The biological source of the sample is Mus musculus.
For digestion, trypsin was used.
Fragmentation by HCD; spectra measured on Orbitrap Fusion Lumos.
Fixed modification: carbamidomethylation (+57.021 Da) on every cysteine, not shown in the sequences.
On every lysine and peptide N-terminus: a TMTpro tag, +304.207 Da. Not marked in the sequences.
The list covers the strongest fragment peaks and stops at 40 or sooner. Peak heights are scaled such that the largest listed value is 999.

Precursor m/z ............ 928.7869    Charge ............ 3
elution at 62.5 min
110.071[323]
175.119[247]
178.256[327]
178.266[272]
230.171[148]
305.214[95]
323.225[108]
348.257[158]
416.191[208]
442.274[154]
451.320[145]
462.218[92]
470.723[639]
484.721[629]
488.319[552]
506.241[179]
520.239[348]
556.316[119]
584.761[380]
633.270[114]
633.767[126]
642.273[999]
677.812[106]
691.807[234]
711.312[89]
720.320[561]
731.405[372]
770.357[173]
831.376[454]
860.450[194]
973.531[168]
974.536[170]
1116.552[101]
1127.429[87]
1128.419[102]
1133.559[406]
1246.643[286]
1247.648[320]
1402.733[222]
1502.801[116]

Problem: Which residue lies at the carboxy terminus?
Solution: Arginine, written R.

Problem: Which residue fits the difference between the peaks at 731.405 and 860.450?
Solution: The gap amounts to 129.045; the matching residue is glutamate (E) at residue mass 129.043.

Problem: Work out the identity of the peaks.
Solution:
110.071 → Imm-H
175.119 → y_1
305.214 → whole tag
416.191 → b_4²⁺
442.274 → b_1
484.721 → b_5²⁺
488.319 → y_4
520.239 → b_6²⁺
556.316 → b_2
584.761 → b_7²⁺
633.270 → b_8-H2O²⁺
633.767 → b_8-H2O²⁺+i
642.273 → b_8²⁺
691.807 → b_9²⁺
711.312 → b_10-H2O²⁺
720.320 → b_10²⁺
731.405 → y_7
831.376 → b_4
860.450 → y_8
973.531 → y_9
974.536 → y_9+i
1133.559 → y_10
1246.643 → y_11
1247.648 → y_11+i
1402.733 → y_13

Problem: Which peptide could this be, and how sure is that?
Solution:
1. HNCDHAEDVGVICLEGADLSLR	99%

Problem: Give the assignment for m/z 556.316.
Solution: Peak m/z 556.316 -> b_2: the first 2 residues (HN), charge 1+.

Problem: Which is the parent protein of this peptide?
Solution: Scavenger receptor cysteine-rich type 1 protein M130 (Cd163, Q2VLH6), residues 245 to 266.

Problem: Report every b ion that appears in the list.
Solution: b1, b2, b4, b5, b6, b7, b8, b9 and b10.

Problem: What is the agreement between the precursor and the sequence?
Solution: Against the calculated m/z of 928.7837, the error is +3.5 ppm.